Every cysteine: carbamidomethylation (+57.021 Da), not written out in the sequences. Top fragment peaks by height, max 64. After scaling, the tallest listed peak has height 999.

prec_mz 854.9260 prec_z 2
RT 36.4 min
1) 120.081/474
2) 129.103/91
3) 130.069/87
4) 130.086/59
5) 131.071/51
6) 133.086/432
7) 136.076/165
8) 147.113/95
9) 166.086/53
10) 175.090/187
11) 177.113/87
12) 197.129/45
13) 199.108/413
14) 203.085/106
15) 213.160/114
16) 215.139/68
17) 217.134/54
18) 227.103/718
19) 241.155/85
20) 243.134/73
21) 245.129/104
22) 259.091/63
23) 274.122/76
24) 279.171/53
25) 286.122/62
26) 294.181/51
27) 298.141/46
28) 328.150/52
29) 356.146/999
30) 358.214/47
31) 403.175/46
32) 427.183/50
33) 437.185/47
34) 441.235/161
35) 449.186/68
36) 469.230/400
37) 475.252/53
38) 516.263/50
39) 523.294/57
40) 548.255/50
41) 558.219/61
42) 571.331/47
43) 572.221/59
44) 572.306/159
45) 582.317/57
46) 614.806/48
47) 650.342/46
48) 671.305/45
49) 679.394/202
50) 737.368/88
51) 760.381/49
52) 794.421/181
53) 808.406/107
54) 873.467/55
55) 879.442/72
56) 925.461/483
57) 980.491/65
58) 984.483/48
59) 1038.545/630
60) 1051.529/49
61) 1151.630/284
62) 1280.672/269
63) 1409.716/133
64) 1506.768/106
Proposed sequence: MAPEEIIMDRPFLF, probability 0.99
Molecular formula: C79H121N17O21S2; Calculated monoisotopic mass: 1707.8364 Da; Precursor mass error: +0.6 ppm; Bonds covered: 11 of 13; From protein: Plasminogen activator inhibitor 1 (SERPINE1, P05121); Species: Homo sapiens; Measured neutral mass: 1707.837 Da; Peptide ends: one end was not made by the enzyme; Residues the ladder does not order: M1-A2, P11-F12
Ions assigned: imm(F) (120.08); y1 (166.09); a2 (175.09); b2 (203.09); y2 (279.17); int. APE (298.14); int. PEE (356.15); int. IIM (358.21); int. MDR (403.18); int. APEE (427.18); int. PEEI (469.23); int. IMDR (516.26); y4 (523.29); b5 (558.22); int. PEEII (582.32); b6 (671.31); y5 (679.39); y6 (794.42); y7 (925.46); y8 (1038.55); y9 (1151.63); y10 (1280.67); y11 (1409.72); y12 (1506.77)

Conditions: Source organism: Homo sapiens. Digestion of the proteins employed trypsin. Setup: Q Exactive Plus, HCD.